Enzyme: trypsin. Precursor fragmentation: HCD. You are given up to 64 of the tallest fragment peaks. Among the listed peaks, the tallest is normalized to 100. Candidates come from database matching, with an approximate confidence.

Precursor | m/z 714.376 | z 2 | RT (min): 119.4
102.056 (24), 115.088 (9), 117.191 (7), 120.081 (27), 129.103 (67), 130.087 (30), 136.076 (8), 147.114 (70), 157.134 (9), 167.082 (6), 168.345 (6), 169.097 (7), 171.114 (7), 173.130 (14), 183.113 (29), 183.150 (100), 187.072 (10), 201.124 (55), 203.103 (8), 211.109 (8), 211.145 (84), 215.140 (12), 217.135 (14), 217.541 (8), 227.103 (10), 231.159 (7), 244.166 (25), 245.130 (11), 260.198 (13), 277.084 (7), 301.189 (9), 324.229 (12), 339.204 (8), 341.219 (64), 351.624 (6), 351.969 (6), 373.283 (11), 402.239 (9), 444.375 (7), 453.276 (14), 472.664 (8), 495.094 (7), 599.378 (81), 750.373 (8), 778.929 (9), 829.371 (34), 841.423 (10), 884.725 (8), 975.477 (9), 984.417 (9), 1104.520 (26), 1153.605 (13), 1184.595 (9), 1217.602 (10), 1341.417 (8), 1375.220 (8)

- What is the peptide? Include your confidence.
  PLLEM[+15.9949]NDPELLK [0.90]

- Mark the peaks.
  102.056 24 E immonium
115.088 9 none
117.191 7 none
120.081 27 none
129.103 67 y1-18
130.087 30 y1-17
136.076 8 none
147.114 70 y1
157.134 9 none
167.082 6 none
168.345 6 none
169.097 7 none
171.114 7 none
173.130 14 none
183.113 29 none
183.150 100 a2
187.072 10 none
201.124 55 none
203.103 8 none
211.109 8 none
211.145 84 b2
215.140 12 none
217.135 14 none
217.541 8 none
227.103 10 internal PE
231.159 7 none
244.166 25 none
245.130 11 none
260.198 13 y2
277.084 7 internal EM[+15.9949]
301.189 9 none
324.229 12 b3
339.204 8 none
341.219 64 none
351.624 6 none
351.969 6 none
373.283 11 y3
402.239 9 none
444.375 7 none
453.276 14 b4
472.664 8 none
495.094 7 none
599.378 81 y5
750.373 8 none
778.929 9 none
829.371 34 b7
841.423 10 none
884.725 8 none
975.477 9 y8
984.417 9 none
1104.520 26 y9
1153.605 13 y10-64
1184.595 9 none
1217.602 10 y10
1341.417 8 none
1375.220 8 none

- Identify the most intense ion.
  The identity of the m/z 183.150 peak is a2: the first 2 residues (PL), charge 1+, minus CO.

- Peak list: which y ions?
  y1, y2, y3, y5, y8, y9 and y10.

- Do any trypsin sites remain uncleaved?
  No, none.